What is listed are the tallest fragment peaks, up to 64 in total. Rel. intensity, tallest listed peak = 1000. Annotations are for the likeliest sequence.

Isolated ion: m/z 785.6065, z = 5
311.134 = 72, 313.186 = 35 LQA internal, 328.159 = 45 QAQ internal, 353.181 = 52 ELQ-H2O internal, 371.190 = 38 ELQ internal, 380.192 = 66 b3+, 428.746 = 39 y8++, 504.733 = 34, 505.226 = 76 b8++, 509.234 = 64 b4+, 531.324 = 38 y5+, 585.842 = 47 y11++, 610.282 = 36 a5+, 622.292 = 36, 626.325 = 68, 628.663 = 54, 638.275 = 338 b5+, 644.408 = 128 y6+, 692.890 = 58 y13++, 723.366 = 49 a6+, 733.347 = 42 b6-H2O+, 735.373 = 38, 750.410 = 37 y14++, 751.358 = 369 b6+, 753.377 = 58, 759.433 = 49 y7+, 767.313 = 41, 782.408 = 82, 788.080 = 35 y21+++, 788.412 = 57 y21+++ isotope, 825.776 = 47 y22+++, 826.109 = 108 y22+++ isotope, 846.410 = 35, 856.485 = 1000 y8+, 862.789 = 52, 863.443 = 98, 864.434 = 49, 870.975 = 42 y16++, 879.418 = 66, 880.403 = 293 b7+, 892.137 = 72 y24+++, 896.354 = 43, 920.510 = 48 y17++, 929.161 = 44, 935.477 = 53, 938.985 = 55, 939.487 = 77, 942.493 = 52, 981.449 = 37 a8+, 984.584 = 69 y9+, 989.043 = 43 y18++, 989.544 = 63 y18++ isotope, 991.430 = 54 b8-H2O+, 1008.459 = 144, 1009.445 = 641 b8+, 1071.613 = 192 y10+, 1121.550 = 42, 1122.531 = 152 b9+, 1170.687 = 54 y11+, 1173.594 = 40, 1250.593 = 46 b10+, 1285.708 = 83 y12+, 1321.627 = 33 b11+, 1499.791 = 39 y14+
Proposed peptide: LHEEEIQ[Deamidated]ELQAQIQEQHVQIDVDVSKPDLTAALR
Conf.: 85%
Alternative assignments: LHEEEIQELQ[Deamidated]AQIQEQHVQIDVDVSKPDLTAALR (15%)
The site of the modification is ambiguous.
Chemical formula: C169H275N47O60; Error: +1.2 ppm; Share of listed intensity explained: 78%; Bonds covered: 24 of 33; Protein: Vimentin (VIM, P08670); Location: 237-270; Protein's organism: Homo sapiens; Order not shown by the fragments: L1-E3, Q14-Q16, Q19-I20, T30-R34

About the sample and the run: Taxonomy: Homo sapiens. Conditions of this sample: material: eutopic endometrial stromal cells; clinical group: control (no endometriosis); method: SILAC spike-in standard, Q Exactive LC-MS/MS. Digestion: trypsin. Fragmentation mode: HCD.